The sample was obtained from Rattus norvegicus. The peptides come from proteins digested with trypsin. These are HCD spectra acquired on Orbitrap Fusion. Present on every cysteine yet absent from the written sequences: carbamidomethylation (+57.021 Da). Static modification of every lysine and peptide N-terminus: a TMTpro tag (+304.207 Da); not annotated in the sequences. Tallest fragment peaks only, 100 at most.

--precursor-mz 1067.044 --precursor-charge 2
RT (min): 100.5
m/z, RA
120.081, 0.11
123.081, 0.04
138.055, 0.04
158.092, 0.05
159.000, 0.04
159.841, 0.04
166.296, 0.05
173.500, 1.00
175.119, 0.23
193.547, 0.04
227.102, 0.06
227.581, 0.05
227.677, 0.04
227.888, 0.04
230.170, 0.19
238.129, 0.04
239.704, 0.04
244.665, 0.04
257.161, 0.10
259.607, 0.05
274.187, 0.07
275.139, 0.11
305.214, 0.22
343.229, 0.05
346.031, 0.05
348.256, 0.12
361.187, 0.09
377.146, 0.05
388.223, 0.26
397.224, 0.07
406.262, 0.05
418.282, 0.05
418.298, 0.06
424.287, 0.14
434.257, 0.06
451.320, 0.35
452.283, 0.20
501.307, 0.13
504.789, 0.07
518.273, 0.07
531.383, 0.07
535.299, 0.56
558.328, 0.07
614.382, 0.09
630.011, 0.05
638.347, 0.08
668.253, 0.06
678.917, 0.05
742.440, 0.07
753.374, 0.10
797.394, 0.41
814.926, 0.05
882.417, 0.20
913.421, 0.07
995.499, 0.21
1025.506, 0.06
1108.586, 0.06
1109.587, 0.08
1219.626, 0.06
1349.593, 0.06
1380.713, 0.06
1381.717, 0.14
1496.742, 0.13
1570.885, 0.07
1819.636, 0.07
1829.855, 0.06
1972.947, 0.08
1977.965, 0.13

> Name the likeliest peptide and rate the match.
1. FADDELIIDFDNFVR, 99%

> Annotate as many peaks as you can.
{"120.081": "Imm-F", "158.092": "y1-NH3", "175.119": "y1", "257.161": "y2-NH3", "274.187": "y2", "305.214": "tag ion", "361.187": "internal NFV", "377.146": "internal FDN", "424.287": "a1", "452.283": "b1", "518.273": "y4-NH3", "535.299": "y4", "638.347": "b3", "753.374": "b4", "797.394": "y6", "882.417": "b5", "995.499": "b6", "1025.506": "y8", "1108.586": "b7", "1109.587": "b7+i", "1380.713": "y11"}

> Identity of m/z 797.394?
m/z 797.394: y6, the last 6 residues (FDNFVR), charge 1+.